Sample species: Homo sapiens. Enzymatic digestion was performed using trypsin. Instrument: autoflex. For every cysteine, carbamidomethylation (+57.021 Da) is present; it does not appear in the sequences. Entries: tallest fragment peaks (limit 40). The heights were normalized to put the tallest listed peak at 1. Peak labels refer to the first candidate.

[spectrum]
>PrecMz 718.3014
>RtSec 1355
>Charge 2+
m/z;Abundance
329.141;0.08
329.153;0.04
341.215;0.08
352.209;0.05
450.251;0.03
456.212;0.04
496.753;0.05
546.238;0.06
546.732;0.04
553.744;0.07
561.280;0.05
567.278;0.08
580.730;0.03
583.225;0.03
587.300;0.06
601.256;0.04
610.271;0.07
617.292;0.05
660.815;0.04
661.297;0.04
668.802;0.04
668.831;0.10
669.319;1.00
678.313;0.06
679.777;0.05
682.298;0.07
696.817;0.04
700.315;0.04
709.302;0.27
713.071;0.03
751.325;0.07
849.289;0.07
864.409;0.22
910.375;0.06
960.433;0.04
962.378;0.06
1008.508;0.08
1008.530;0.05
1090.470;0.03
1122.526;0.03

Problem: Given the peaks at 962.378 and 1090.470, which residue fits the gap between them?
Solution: The step is 128.092; lysine (K) has residue mass 128.095 and matches it.

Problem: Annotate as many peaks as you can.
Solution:
567.278 y5
682.298 y6 +D
849.289 y7 +S[Phospho]
962.378 y8 +I
1090.470 y9 +K
587.300 b5
751.325 y7-98
864.409 y8-98
496.753 y9-98^2
561.280 y10-98^2
601.256 y10-18^2
456.212 b4-18
669.319 prec-98^2
709.302 prec-18^2

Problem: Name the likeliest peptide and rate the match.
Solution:
1. SEEKIS[Phospho]DSEGFK (confidence 98%)

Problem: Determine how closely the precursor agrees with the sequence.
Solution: With a calculated m/z of 718.3031, the error comes to -2.3 ppm.